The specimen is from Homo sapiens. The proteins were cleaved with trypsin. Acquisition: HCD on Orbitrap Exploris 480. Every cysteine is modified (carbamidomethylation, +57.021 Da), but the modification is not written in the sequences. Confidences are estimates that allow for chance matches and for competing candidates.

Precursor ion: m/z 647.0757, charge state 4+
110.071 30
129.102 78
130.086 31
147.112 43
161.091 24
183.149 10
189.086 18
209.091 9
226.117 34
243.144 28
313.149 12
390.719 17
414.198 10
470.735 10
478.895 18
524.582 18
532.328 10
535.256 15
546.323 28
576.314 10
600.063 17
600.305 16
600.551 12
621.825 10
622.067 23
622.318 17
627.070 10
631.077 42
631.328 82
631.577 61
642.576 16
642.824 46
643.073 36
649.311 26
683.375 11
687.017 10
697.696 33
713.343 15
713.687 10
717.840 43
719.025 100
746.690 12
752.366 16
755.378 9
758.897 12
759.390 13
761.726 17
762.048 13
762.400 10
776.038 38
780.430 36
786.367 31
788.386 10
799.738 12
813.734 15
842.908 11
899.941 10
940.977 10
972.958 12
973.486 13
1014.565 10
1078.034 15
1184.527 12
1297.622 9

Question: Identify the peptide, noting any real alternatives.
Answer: TSNKPLM(ox)IIHHLDECPHSQALK - 99%

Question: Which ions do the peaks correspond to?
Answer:
| m/z | ion |
|---|---|
| 147.112 | y1 |
| 546.323 | y5 |
| 683.375 | y6 |
| 780.430 | y7 |
| 390.719 | y7^2 |
| 470.735 | y8^2 |
| 535.256 | y9^2 |
| 1184.527 | y10 |
| 1297.622 | y11 |
| 649.311 | y11^2 |
| 717.840 | y12^2 |
| 478.895 | y12^3 |
| 786.367 | y13^2 |
| 524.582 | y13^3 |
| 842.908 | y14^2 |
| 972.958 | y16^2 |
| 1078.034 | y18^2 |
| 719.025 | y18^3 |
| 761.726 | y19^3 |
| 799.738 | y20^3 |
| 189.086 | b2 |
| 788.386 | b7 |
| 1014.565 | b9 |
| 576.314 | b10^2 |
| 758.897 | b13^2 |
| 752.366 | b19^3 |
| 776.038 | b20^3 |
| 813.734 | b21^3 |
| 129.102 | y1-H2O |
| 130.086 | y1-NH3 |
| 414.198 | b4-NH3 |
| 161.091 | a2 |
| 631.077 | precursor-CH4SO^4 |
| 642.576 | precursor-H2O^4 |
| 642.824 | precursor-NH3^4 |
| 243.144 | int NK |
| 110.071 | immonium H |
| 631.328 | precursor-CH4SO^4 iso1 |
| 631.577 | precursor-CH4SO^4 iso2 |
| 643.073 | precursor-NH3^4 iso1 |

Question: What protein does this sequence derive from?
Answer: Anterior gradient protein 2 homolog (AGR2, O95994), residues 67 to 88.

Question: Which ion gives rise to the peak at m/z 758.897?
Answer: At m/z 758.897 the ion is b13^2, which denotes the first 13 residues (TSNKPLMIIHHLD), charge 2+.

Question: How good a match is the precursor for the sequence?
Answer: That is an error of -5.9 ppm, since the calculated m/z is 647.0795.

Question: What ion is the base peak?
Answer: It is y18^3 at m/z 719.025: the last 18 residues (PLMIIHHLDECPHSQALK), charge 3+.